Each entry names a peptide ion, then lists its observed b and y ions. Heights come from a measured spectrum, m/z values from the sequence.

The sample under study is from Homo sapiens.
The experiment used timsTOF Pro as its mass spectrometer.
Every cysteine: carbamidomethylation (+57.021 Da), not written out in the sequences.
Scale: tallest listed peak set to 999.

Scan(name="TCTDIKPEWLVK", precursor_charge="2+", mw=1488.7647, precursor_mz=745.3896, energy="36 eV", ions=[(262.086, 525, "b2"), (359.265, 694, "y3"), (478.160, 948, "b4"), (545.345, 169, "y4"), (591.244, 999, "b5"), (719.339, 152, "b6"), (771.440, 694, "y6"), (899.535, 762, "y7"), (945.435, 660, "b8"), (1127.646, 999, "y9"), (1131.514, 779, "b9"), (1228.694, 491, "y10"), (1244.598, 711, "b10"), (1343.666, 390, "b11"), (1388.724, 152, "y11")])

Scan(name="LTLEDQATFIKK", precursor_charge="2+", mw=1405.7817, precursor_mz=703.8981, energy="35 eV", ions=[(388.292, 103, "y3"), (535.360, 999, "y4"), (636.408, 861, "y5"), (835.504, 218, "y7"), (950.531, 149, "y8"), (1079.573, 115, "y9"), (1192.657, 207, "y10"), (1293.705, 333, "y11")])

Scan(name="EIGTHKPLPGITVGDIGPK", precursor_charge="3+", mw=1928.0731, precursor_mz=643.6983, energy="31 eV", ions=[(301.187, 789, "y3"), (414.271, 284, "y4"), (527.301, 752, "y11++"), (538.262, 456, "b5"), (586.320, 271, "y6"), (632.369, 679, "y13++"), (685.388, 691, "y7"), (696.417, 592, "y14++"), (786.436, 259, "y8"), (843.981, 333, "y17++"), (876.494, 123, "b8"), (956.541, 370, "y10"), (1053.594, 999, "y11"), (1143.652, 284, "b11"), (1263.731, 542, "y13")])

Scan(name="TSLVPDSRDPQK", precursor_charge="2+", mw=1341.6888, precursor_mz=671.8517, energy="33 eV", ions=[(302.171, 295, "b3"), (372.224, 999, "y3"), (401.239, 127, "b4"), (730.384, 549, "y6"), (845.411, 394, "y7"), (942.464, 366, "y8"), (1241.648, 900, "y11")])

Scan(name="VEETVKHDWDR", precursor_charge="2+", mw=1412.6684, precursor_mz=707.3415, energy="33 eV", ions=[(358.161, 392, "b3"), (459.209, 734, "b4"), (476.225, 999, "y3"), (558.277, 266, "b5"), (591.252, 367, "y4"), (728.311, 291, "y5"), (856.406, 468, "y6"), (938.458, 139, "b8"), (1056.522, 999, "y8"), (1239.564, 619, "b10"), (1314.607, 430, "y10")])

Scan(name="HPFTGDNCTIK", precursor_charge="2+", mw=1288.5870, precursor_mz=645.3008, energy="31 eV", ions=[(235.119, 358, "b2"), (361.245, 473, "y3"), (540.257, 105, "b5"), (635.318, 473, "y5"), (807.367, 95, "y7"), (908.414, 294, "y8"), (1030.405, 400, "b9"), (1055.483, 284, "y9"), (1143.489, 263, "b10"), (1152.535, 999, "y10")])

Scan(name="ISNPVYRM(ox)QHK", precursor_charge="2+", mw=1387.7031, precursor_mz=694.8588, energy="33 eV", ions=[(284.172, 738, "y2"), (412.219, 154, "b4"), (412.230, 999, "y3"), (878.430, 922, "y6"), (977.487, 353, "b8"), (977.499, 476, "y7"), (1074.551, 292, "y8"), (1105.546, 307, "b9"), (1188.594, 138, "y9"), (1242.605, 400, "b10")])

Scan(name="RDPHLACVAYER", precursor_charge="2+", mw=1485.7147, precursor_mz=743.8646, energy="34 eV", ions=[(272.135, 440, "b2"), (619.331, 392, "b5"), (637.330, 131, "y5"), (981.482, 999, "y8"), (1183.568, 357, "b10"), (1215.594, 701, "y10"), (1312.610, 476, "b11"), (1330.621, 404, "y11")])

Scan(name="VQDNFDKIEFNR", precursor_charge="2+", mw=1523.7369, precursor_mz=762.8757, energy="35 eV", ions=[(228.134, 871, "b2"), (436.230, 999, "y3"), (457.204, 72, "b4"), (565.273, 887, "y4"), (604.273, 368, "b5"), (678.357, 376, "y5"), (719.299, 384, "b6"), (806.452, 240, "y6"), (847.394, 360, "b7"), (921.479, 152, "y7"), (960.479, 216, "b8"), (1068.547, 304, "y8"), (1089.521, 416, "b9"), (1236.589, 280, "b10"), (1297.617, 352, "y10"), (1350.632, 80, "b11")])

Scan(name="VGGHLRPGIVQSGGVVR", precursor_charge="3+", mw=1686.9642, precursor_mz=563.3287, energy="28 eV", ions=[(310.685, 252, "b6++"), (351.178, 404, "b4"), (351.698, 471, "y7++"), (387.722, 290, "b8++"), (401.233, 266, "y8++"), (430.277, 238, "y4"), (444.264, 576, "b9++"), (464.262, 95, "b5"), (487.299, 490, "y5"), (493.798, 476, "b10++"), (534.812, 390, "y11++"), (557.828, 666, "b11++"), (574.331, 642, "y6"), (601.344, 209, "b12++"), (612.862, 300, "y12++"), (620.363, 295, "b6"), (629.854, 200, "b13++"), (658.365, 238, "b14++"), (669.404, 323, "y13++"), (702.389, 999, "y7"), (707.899, 181, "b15++"), (737.934, 219, "y14++"), (757.434, 385, "b16++"), (766.444, 171, "y15++"), (774.437, 214, "b8"), (794.955, 390, "y16++"), (801.458, 633, "y8"), (887.521, 95, "b9"), (986.589, 243, "b10"), (1068.616, 119, "y11"), (1114.648, 86, "b11"), (1315.723, 228, "b14")])

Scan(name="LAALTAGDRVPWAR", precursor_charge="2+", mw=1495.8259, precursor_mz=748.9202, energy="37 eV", ions=[(246.156, 206, "y2"), (369.250, 456, "b4"), (529.288, 282, "y4"), (598.356, 662, "b7"), (713.383, 565, "b8"), (784.458, 532, "y6"), (956.506, 228, "y8"), (968.552, 640, "b10"), (1128.591, 98, "y10"), (1251.684, 228, "b12"), (1322.722, 999, "b13")])

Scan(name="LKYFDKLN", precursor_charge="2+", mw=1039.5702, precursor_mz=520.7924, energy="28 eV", ions=[(242.186, 298, "b2"), (374.240, 337, "y3"), (405.250, 428, "b3"), (489.267, 960, "y4"), (636.335, 856, "y5"), (667.345, 856, "b5"), (795.440, 298, "b6"), (799.398, 999, "y6"), (927.493, 480, "y7")])

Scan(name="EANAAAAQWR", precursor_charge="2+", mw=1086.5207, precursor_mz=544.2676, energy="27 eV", ions=[(361.198, 323, "y2"), (457.204, 369, "b5"), (489.257, 968, "y3"), (560.294, 876, "y4"), (631.331, 891, "y5"), (702.368, 999, "y6"), (773.405, 584, "y7"), (887.448, 138, "y8")])